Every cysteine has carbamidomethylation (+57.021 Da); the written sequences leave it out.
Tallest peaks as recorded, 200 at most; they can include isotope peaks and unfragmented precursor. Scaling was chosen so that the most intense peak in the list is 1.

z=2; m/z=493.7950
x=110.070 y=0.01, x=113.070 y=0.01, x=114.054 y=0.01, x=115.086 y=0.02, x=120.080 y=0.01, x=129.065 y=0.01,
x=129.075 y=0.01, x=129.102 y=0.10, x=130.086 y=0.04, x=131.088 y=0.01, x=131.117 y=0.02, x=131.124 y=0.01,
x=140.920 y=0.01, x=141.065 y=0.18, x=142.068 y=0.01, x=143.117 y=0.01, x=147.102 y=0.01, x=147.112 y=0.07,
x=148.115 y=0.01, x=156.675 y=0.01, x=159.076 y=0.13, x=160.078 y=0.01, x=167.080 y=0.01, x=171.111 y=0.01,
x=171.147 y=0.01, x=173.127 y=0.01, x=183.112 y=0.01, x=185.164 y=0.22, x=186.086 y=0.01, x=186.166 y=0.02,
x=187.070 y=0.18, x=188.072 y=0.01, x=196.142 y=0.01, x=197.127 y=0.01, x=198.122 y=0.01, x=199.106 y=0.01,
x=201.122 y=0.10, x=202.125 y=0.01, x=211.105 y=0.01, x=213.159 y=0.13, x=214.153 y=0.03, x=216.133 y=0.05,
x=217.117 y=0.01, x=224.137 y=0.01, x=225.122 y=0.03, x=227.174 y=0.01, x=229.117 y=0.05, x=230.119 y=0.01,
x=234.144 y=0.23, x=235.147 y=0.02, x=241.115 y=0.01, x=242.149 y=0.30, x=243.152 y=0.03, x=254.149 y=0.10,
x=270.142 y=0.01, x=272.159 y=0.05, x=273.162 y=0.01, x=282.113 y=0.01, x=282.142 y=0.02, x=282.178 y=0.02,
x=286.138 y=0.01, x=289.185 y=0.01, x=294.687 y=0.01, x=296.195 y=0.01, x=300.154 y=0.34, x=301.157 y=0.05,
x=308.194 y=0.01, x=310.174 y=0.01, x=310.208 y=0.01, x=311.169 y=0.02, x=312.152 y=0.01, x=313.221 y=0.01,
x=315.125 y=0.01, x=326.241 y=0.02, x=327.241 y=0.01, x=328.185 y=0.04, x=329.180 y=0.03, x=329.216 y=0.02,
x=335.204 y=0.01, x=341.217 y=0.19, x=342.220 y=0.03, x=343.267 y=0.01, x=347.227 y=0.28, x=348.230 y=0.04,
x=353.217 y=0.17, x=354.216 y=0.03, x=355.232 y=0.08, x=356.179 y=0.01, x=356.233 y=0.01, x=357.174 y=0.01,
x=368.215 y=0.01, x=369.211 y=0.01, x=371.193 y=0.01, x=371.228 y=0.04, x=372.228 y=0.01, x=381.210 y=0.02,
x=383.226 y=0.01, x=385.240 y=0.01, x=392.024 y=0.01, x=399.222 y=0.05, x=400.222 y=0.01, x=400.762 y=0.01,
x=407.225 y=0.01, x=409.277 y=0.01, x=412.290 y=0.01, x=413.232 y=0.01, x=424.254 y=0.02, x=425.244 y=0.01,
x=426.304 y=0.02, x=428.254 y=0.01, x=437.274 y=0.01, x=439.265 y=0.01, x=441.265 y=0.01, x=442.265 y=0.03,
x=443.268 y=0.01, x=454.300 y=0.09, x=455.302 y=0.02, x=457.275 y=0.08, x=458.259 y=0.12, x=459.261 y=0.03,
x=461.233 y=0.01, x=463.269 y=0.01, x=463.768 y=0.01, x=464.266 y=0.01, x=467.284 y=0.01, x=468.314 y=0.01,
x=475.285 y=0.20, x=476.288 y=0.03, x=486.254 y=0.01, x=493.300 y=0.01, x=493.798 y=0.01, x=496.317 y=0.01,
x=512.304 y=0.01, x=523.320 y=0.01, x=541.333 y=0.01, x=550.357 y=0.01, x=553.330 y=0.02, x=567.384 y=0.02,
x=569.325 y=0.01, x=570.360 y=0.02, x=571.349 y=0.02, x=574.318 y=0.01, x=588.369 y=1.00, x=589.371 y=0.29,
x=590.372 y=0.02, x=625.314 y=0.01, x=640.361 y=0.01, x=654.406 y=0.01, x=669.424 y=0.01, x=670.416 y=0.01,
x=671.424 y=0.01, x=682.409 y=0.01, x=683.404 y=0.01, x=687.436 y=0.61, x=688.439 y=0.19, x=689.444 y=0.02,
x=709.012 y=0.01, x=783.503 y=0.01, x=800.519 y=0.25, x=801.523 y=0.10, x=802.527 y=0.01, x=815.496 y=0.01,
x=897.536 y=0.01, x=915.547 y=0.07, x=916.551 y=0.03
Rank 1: ADLVLQISK
ID confidence: 99%
Molecular formula: C44H79N11O14; Precursor mass error: -5.4 ppm; Explained intensity: 86%; Bond coverage: 8 of 8; From protein: Sorbitol dehydrogenase (SORD, Q00796); Residues the ladder does not order: none
Peak annotations: 129.102 y1-H2O, 130.086 y1-NH3, 131.088 y1-NH3 13C, 147.112 y1, 148.115 y1 13C, 159.076 a2, 160.078 a2 13C, 173.127 int. IS-CO, 183.112 int. IS-H2O, 185.164 int. LV-CO, 186.166 int. LV-CO 13C, 187.070 b2, 188.072 b2 13C, 201.122 int. IS, 202.125 int. IS 13C, 213.159 int. LV, 214.153 int. LQ-CO, 216.133 y2-H2O, 217.117 y2-NH3, 229.117 int. DL, 230.119 int. DL 13C, 234.144 y2, 235.147 y2 13C, 242.149 int. LQ, 243.152 int. LQ 13C, 272.159 a3, 273.162 a3 13C, 282.142 b3-H2O, 294.687 y5++, 300.154 b3, 301.157 b3 13C, 311.169 int. QIS-H2O, 326.241 int. LVL, 327.241 int. LVL 13C, 328.185 int. DLV, 329.180 int. QIS, 329.216 y3-H2O, 341.217 int. VLQ, 342.220 int. VLQ 13C, 347.227 y3, 348.230 y3 13C, 355.232 int. LQI, 356.233 int. LQI 13C, 371.228 a4, 372.228 a4 13C, 381.210 b4-H2O, 399.222 b4, 400.222 b4 13C, 400.762 y7++, 441.265 int. DLVL, 442.265 int. LQIS, 443.268 int. LQIS 13C, 454.300 int. LVLQ, 455.302 int. LVLQ 13C, 457.275 y4-H2O, 458.259 y4-NH3, 459.261 y4-NH3 13C, 475.285 y4, 476.288 y4 13C, 493.798 precursor++, 512.304 b5, 570.360 y5-H2O, 588.369 y5, 589.371 y5 13C, 590.372 y5 13C2, 640.361 b6, 669.424 y6-H2O, 670.416 y6-NH3, 671.424 y6-NH3 13C, 687.436 y6, 688.439 y6 13C, 689.444 y6 13C2, 800.519 y7, 801.523 y7 13C, 802.527 y7 13C2, 897.536 y8-H2O, 915.547 y8, 916.551 y8 13C

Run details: The sample analysed here came from Homo sapiens. Fragmentation was done with HCD.